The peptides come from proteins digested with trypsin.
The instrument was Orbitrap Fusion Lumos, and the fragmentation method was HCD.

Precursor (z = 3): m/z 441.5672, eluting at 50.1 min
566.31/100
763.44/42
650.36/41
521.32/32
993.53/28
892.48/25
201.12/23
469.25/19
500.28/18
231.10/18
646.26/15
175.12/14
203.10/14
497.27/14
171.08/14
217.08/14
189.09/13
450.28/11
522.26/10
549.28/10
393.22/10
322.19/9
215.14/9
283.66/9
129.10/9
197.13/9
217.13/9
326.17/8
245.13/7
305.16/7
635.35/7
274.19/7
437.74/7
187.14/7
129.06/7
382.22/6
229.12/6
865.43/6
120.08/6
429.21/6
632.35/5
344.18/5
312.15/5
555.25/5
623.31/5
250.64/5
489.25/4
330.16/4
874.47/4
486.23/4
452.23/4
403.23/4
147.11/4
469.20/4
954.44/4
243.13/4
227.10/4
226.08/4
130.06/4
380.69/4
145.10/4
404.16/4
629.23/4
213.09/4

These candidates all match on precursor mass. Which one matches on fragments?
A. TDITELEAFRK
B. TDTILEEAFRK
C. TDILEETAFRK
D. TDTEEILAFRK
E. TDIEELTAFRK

TDITELEAFRK, listed as A.

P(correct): 99%
Peak labels:
* 120.08 = F immonium
* 129.10 = y1-H2O
* 147.11 = y1
* 189.09 = a2
* 217.08 = b2
* 217.13 = y3-NH3 2+
* 312.15 = b3-H2O
* 326.17 = int ITE-H2O
* 330.16 = b3
* 344.18 = int ITE
* 382.22 = y6 2+
* 437.74 = y7-H2O 2+
* 450.28 = y3
* 497.27 = y8 2+
* 521.32 = y4
* 632.35 = y5-H2O
* 650.36 = y5
* 763.44 = y6
* 874.47 = y7-H2O
* 892.48 = y7
* 993.53 = y8